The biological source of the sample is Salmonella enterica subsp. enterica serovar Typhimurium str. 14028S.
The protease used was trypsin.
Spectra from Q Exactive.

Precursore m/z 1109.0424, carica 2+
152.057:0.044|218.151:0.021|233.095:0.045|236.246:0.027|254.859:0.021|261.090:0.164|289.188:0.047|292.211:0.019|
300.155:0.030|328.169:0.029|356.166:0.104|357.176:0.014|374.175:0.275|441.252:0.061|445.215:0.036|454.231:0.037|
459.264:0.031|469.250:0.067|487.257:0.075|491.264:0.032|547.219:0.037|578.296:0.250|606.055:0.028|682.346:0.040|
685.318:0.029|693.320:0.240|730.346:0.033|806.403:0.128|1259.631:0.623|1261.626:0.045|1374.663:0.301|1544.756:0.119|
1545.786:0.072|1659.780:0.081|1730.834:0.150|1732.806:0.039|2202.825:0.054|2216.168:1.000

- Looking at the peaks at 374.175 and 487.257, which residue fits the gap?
  Peak-to-peak difference 113.082; matches leucine or isoleucine (L/I), residue mass 113.084.

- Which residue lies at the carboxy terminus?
  Lysine, written K.

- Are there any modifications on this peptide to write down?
  Yes. To report: deamidation on N15.

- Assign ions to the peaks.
  y(2) at 218.151 | y(3) at 289.188 | y(5) at 491.264 | y(6) at 578.296 | y(7) at 693.320 | y(8) at 806.403 | y(12) at 1259.631 | y(13) at 1374.663 | y(15) at 1544.756 | y(16) at 1659.780 | y(17) at 1730.834 | b(2) at 261.090 | b(3) at 374.175 | b(4) at 487.257 | b(7) at 730.346 | b(3)-H2O at 356.166 | b(4)-H2O at 469.250 | a(2) at 233.095 | a(4) at 459.264 | int IAD at 300.155 | int NEL at 357.176 | int PNEL at 454.231 | int PNELLN[Deamidated] at 682.346

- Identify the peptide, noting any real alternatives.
  * EMLIADGIDPNELLN[Deamidated]SMAAAK: 99%

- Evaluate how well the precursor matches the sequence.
  Expected m/z 1109.0425; deviation -0.1 ppm.

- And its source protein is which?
  DNA-binding protein H-NS (hns, A0A0F6B244, Salmonella typhimurium), residues 63 to 83; it is shared, with other genes numbering 2.

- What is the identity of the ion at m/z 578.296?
  The signal at m/z 578.296 is annotated y(6): the last 6 residues (SMAAAK), charge 1+.